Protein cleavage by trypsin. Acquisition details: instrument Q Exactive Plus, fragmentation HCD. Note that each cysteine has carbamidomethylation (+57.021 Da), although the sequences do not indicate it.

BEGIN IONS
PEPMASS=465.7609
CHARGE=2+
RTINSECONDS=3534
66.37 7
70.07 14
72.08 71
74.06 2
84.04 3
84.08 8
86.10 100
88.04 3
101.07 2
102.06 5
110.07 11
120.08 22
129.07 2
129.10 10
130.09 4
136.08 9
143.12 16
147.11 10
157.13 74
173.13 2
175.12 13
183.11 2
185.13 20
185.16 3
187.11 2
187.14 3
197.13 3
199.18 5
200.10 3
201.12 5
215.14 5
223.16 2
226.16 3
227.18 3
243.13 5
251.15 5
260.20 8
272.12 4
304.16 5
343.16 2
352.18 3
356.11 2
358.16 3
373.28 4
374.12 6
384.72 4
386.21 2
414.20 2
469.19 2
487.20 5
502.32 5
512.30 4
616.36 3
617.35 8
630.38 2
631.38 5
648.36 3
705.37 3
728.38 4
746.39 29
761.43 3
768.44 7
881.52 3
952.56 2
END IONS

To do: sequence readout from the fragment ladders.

Charge 2+ and m/z 465.7609 put the neutral mass of the precursor at 929.507 Da.

Starting from water plus a proton (19.018), the y series reads from the C-terminus:
y1 147.11: +128.09 = K
y2 260.20: +113.09 = L/I
y3 373.28: +113.08 = L/I
y4 502.32: +129.04 = E
y5 617.35: +115.03 = D
y6 746.39: +129.04 = E
From the last y ion to the whole peptide (MH+): 184.12 = tentatively A + L/I, order unknown

Putting the steps together: <gap 184.12>EDELLK. This is not a full sequence. Leu and Ile weigh the same, so both are written L.

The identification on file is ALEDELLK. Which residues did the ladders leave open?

- AL: calculated 184.121, observed 184.12
The whole peptide comes to 929.507 Da, against 929.507 measured.

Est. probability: 99%
Fragment matches:
imm. E-H2O 84.04
imm. K-NH3 84.08
imm. L/I 86.10
imm. D 88.04
imm. E 102.06
y1-H2O 129.10
y1-NH3 130.09
y1 147.11
a2 157.13
b2 185.13
int LL-CO 199.18
int LE-CO 215.14
int LL 227.18
int LE 243.13
y2 260.20
int EDE-H2O 356.11
int LED 358.16
y3 373.28
int EDE 374.12
int LEDE 487.20
y4 502.32
y5 617.35
y6-H2O 728.38
y6 746.39